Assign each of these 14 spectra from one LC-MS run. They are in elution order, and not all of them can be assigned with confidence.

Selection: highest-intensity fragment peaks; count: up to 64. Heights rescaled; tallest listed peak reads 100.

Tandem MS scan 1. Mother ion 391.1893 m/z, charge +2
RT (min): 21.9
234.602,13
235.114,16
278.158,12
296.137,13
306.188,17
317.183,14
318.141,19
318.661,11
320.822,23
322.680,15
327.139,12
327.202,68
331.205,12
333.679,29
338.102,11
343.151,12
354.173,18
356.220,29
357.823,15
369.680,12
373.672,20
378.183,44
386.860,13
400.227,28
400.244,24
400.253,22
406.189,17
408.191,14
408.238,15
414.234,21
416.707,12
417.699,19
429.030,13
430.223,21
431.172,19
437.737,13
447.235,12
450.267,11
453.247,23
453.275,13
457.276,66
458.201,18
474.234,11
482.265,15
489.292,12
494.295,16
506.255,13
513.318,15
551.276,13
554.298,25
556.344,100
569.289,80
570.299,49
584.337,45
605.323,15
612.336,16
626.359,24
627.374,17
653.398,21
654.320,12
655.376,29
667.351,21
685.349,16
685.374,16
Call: DPSFTSK (confidence 90%)
Modified residues: none | Theoretical neutral mass: 780.3654 Da | Measured neutral mass: 780.364 Da
What each peak is: 482.265 = y4, 569.289 = y5, 333.679 = y6²⁺, 317.183 = y3-H2O, 551.276 = y5-H2O

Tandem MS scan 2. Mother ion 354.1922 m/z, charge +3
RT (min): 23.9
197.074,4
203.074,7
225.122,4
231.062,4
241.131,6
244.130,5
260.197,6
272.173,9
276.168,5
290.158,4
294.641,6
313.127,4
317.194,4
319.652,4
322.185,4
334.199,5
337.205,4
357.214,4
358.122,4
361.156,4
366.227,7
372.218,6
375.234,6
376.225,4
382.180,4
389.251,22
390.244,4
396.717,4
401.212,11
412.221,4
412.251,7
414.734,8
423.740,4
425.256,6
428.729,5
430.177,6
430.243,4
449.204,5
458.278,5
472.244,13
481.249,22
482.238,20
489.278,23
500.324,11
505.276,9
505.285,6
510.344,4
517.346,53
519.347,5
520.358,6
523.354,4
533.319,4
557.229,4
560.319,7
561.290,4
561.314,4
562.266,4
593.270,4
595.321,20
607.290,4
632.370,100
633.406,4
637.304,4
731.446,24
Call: VDDVDKLTR (confidence 99%)
Modified residues: none | Theoretical neutral mass: 1059.5560 Da | Measured neutral mass: 1059.555 Da
What each peak is: 276.168 = y2, 389.251 = y3, 517.346 = y4, 632.370 = y5, 731.446 = y6, 366.227 = y6²⁺, 423.740 = y7²⁺, 481.249 = y8²⁺, 372.218 = y3-NH3, 500.324 = y4-NH3, 357.214 = y6-H2O²⁺, 414.734 = y7-H2O²⁺, 472.244 = y8-H2O²⁺, 231.062 = DD internal, 244.130 = DK internal

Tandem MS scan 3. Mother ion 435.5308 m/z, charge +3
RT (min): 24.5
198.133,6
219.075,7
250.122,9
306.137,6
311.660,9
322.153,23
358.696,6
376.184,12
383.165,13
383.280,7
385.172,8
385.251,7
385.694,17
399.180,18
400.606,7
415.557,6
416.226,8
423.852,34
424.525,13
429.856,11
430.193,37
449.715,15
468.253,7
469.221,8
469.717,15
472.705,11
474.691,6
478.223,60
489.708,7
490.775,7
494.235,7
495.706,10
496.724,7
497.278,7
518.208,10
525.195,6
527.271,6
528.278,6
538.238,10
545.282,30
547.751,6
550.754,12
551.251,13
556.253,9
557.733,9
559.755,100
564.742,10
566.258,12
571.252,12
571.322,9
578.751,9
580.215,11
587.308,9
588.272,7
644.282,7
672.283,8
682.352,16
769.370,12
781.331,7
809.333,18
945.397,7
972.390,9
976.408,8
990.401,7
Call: WYGESHGGFHK (confidence 99%)
Modified residues: none | Theoretical neutral mass: 1303.5734 Da | Measured neutral mass: 1303.571 Da
What each peak is: 545.282 = y5, 682.352 = y6, 769.370 = y7, 449.715 = y8²⁺, 478.223 = y9²⁺, 559.755 = y10²⁺, 376.184 = y7-H2O²⁺, 469.221 = y9-H2O²⁺, 469.717 = y9-NH3²⁺, 550.754 = y10-H2O²⁺, 551.251 = y10-NH3²⁺, 518.208 = b4-H2O, 322.153 = a2, 429.856 = parent-NH3³⁺, 399.180 = HGGF internal

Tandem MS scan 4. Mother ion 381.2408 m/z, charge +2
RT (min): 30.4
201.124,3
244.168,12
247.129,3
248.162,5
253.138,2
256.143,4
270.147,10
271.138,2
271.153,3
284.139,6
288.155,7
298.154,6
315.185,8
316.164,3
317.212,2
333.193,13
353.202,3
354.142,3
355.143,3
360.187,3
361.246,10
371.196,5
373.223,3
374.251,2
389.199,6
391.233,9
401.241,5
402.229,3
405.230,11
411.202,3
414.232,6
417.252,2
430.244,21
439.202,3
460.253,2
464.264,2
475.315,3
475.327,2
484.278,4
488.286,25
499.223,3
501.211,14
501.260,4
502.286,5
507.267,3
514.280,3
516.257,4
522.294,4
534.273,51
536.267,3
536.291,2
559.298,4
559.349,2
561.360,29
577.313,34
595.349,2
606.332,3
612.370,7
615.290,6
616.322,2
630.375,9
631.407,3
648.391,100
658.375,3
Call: ISSLLTK (confidence 90%)
Modified residues: none | Theoretical neutral mass: 760.4695 Da | Measured neutral mass: 760.467 Da
What each peak is: 248.162 = y2, 361.246 = y3, 561.360 = y5, 648.391 = y6, 201.124 = b2, 288.155 = b3, 401.241 = b4, 630.375 = y6-H2O, 270.147 = b3-H2O

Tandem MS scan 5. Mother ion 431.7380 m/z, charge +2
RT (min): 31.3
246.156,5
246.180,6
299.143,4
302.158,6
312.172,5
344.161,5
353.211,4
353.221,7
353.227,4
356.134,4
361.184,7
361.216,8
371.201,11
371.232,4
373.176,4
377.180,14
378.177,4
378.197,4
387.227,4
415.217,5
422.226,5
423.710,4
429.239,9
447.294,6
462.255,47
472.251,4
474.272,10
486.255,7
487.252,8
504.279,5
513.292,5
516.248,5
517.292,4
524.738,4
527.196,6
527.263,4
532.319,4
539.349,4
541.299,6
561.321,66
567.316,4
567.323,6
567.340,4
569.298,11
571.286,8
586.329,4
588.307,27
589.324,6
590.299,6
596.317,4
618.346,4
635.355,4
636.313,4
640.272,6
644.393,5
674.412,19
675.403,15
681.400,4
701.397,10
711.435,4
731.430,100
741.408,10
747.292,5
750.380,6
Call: MGIVTDVK (confidence 99%)
Modified residues: none | Theoretical neutral mass: 861.4630 Da | Measured neutral mass: 861.461 Da
What each peak is: 246.180 = y2, 462.255 = y4, 561.321 = y5, 674.412 = y6, 731.430 = y7, 302.158 = b3, 415.217 = VTDV internal
Probable co-eluting peptide: YLNLDAR [z=2] - 246.156 = y2, 361.184 = y3, 504.279 = b4, 588.307 = y5, 701.397 = y6

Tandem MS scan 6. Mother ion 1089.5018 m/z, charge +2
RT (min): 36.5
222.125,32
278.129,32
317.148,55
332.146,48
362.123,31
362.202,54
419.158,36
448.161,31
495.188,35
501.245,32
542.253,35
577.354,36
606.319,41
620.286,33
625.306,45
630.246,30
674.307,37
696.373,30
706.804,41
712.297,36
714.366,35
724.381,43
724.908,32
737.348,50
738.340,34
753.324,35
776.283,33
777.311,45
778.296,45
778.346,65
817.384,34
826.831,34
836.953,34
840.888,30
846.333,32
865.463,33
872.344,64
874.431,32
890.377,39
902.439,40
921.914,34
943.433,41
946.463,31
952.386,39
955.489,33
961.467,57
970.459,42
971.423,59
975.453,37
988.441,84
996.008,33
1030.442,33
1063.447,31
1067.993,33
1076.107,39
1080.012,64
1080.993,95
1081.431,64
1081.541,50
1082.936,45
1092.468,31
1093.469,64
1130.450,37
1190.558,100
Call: DMAENNTLVQTGNNAGWSQK (confidence 60%)
Measured neutral mass: 2176.989 Da
What each peak is: 362.202 = y3, 961.467 = y9, 1190.558 = y11, 776.283 = b7, 988.441 = b9, 943.433 = y9-H2O, 872.344 = b8-NH3, 971.423 = b9-NH3, 1080.993 = parent-NH3²⁺

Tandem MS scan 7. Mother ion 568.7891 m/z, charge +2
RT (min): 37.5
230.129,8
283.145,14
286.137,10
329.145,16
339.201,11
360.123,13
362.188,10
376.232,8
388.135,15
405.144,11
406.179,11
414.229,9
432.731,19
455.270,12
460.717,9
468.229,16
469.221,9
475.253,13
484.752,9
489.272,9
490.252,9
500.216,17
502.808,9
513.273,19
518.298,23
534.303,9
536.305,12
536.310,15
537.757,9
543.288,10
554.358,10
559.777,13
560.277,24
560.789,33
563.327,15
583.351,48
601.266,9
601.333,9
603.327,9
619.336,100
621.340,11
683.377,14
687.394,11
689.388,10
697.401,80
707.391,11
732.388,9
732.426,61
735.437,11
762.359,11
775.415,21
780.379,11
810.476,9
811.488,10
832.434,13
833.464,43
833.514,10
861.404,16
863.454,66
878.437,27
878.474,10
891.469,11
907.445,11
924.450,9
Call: GDMTLTEITR (confidence 99%)
Modified residues: none | Theoretical neutral mass: 1135.5543 Da | Measured neutral mass: 1135.564 Da
What each peak is: 518.298 = y4, 619.336 = y5, 732.426 = y6, 833.464 = y7, 405.144 = b4, 861.404 = b8, 601.333 = y5-H2O, 500.216 = b5-H2O, 601.266 = b6-H2O, 559.777 = parent-H2O²⁺, 560.277 = parent-NH3²⁺

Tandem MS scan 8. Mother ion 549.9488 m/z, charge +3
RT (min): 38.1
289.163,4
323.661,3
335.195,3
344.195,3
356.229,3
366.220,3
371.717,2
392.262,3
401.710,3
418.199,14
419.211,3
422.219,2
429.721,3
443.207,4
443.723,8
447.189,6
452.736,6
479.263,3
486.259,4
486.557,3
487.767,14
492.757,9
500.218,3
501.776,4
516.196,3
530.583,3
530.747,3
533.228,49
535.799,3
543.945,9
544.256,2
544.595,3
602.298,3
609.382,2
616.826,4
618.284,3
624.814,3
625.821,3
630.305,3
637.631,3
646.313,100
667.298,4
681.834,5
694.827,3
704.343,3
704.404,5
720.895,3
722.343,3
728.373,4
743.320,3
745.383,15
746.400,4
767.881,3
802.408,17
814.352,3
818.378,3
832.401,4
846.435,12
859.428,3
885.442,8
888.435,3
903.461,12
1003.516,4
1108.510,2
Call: SLNFIEQAVENDLR (confidence 60%)
Measured neutral mass: 1646.825 Da
What each peak is: 646.313 = y5, 323.661 = y5²⁺, 745.383 = y6, 903.461 = b8, 885.442 = b8-H2O, 543.945 = parent-H2O³⁺

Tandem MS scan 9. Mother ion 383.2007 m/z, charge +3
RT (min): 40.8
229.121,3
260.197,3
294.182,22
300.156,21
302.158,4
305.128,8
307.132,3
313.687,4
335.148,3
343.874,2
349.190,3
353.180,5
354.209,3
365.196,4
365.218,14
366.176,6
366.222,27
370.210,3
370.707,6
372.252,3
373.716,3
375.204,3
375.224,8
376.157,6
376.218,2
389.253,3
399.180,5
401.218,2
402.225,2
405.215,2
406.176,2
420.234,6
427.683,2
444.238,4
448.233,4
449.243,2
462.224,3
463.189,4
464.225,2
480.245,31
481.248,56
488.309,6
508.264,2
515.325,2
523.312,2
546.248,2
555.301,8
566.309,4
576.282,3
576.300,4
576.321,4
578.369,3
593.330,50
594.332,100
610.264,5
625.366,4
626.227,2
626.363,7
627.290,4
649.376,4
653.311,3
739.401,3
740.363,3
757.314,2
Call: NFFNHIDIK (confidence 90%)
Modified residues: none | Theoretical neutral mass: 1146.5822 Da | Measured neutral mass: 1146.580 Da
What each peak is: 260.197 = y2, 375.224 = y3, 488.309 = y4, 625.366 = y5, 370.210 = y6²⁺

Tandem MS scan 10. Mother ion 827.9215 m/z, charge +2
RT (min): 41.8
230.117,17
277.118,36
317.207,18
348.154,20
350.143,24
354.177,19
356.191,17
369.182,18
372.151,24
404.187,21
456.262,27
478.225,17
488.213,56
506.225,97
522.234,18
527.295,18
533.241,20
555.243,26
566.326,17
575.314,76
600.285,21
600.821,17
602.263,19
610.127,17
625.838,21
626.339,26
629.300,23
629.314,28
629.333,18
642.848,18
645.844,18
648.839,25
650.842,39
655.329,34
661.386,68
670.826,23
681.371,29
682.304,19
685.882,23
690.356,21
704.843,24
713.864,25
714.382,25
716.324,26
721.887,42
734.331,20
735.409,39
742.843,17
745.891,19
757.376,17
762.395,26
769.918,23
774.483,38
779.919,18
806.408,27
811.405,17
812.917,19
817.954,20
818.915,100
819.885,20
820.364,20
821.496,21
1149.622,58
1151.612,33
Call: FEAGTPDYIGTTALAK (confidence 90%)
Modified residues: none | Theoretical neutral mass: 1653.8250 Da | Measured neutral mass: 1653.828 Da
What each peak is: 661.386 = y7, 774.483 = y8, 1149.622 = y11, 575.314 = y11²⁺, 625.838 = y12²⁺, 277.118 = b2, 348.154 = b3, 506.225 = b5, 645.844 = y13-NH3²⁺, 488.213 = b5-H2O, 818.915 = parent-H2O²⁺, 626.339 = y12²⁺ iso1

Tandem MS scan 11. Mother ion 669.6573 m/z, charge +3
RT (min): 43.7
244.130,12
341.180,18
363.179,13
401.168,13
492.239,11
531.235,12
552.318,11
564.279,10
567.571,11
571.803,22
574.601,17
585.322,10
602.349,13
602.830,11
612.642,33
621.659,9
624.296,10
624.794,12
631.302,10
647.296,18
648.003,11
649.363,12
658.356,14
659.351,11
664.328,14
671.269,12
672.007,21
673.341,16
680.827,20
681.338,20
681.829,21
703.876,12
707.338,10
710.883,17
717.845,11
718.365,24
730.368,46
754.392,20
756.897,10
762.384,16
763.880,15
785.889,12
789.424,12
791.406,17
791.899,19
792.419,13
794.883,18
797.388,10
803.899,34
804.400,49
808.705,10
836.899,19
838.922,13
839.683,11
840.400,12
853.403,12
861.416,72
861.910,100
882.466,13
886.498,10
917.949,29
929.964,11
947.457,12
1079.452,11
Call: GDIDFVIHGGDQSDFGVTK (confidence 90%)
Modified residues: none | Theoretical neutral mass: 2005.9381 Da | Measured neutral mass: 2005.950 Da
What each peak is: 624.296 = y12²⁺, 680.827 = y13²⁺, 730.368 = y14²⁺, 803.899 = y15²⁺, 861.416 = y16²⁺, 917.949 = y17²⁺, 401.168 = b4, 647.296 = b6, 794.883 = y15-H2O²⁺, 624.794 = y12²⁺ iso1, 804.400 = y15²⁺ iso1

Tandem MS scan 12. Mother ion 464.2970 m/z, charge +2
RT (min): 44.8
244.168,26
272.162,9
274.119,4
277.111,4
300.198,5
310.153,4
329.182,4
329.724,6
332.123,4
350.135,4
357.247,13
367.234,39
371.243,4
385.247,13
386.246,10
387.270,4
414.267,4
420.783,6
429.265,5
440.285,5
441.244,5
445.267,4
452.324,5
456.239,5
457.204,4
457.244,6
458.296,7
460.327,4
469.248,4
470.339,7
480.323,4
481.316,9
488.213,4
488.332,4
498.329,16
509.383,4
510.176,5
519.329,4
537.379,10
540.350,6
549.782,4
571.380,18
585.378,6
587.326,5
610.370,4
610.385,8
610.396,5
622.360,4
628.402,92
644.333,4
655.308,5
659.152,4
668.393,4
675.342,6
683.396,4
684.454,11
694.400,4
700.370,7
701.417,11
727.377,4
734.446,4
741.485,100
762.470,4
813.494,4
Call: SVLGLTIPK (confidence 99%)
Modified residues: none | Theoretical neutral mass: 926.5801 Da | Measured neutral mass: 926.579 Da
What each peak is: 244.168 = y2, 357.247 = y3, 458.296 = y4, 571.380 = y5, 628.402 = y6, 741.485 = y7, 371.243 = y7²⁺, 420.783 = y8²⁺, 440.285 = y4-H2O, 610.396 = y6-H2O, 272.162 = GLT internal

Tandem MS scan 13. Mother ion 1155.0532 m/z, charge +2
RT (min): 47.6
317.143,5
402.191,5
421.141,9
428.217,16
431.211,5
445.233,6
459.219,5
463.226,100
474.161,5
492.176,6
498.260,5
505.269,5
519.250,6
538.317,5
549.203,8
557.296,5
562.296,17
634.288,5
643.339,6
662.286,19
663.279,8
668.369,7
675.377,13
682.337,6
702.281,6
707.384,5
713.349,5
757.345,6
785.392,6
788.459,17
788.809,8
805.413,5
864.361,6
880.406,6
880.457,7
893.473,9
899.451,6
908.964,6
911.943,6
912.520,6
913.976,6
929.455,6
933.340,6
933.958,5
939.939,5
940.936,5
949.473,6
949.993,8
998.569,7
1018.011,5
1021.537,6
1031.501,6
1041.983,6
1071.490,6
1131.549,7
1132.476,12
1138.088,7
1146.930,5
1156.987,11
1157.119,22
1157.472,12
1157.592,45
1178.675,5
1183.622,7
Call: AM[+15.9949]SDAGLSNSDIDEVILVGGSSR (confidence 90%)
Modified residues: oxidation on M2 | Theoretical neutral mass: 2308.0853 Da | Measured neutral mass: 2308.092 Da
What each peak is: 463.226 = y5, 562.296 = y6, 675.377 = y7, 788.459 = y8, 421.141 = b4, 492.176 = b5, 549.203 = b6, 662.286 = b7, 998.569 = y10-H2O, 557.296 = y11-H2O²⁺, 474.161 = b5-H2O, 634.288 = a7

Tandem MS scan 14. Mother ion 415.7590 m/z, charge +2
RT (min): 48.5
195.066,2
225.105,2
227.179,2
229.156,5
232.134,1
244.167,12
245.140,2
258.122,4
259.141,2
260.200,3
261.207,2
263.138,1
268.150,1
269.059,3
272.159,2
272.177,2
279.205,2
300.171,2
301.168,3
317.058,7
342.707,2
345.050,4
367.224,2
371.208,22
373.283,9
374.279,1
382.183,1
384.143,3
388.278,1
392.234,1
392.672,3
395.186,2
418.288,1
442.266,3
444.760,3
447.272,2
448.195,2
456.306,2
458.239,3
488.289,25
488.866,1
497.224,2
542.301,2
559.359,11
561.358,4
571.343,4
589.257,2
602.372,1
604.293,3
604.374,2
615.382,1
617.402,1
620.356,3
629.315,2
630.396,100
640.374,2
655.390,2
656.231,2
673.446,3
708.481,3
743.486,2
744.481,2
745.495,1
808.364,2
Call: SIAWLLK (confidence 98%)
Modified residues: none | Theoretical neutral mass: 829.5062 Da | Measured neutral mass: 829.503 Da
What each peak is: 260.200 = y2, 373.283 = y3, 559.359 = y4, 630.396 = y5, 743.486 = y6, 272.159 = b3, 458.239 = b4, 244.167 = a3, 258.122 = AW internal, 272.177 = WL-CO internal, 300.171 = WL internal, 371.208 = IAW internal

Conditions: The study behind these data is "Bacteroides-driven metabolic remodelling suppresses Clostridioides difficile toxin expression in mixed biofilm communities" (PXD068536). Organism(s): Phocaeicola dorei CL02T00C15. Experimental condition: strain: CL02T00C15; medium: SAB+ broth. The protease here was trypsin. Instrument: timsTOF Pro.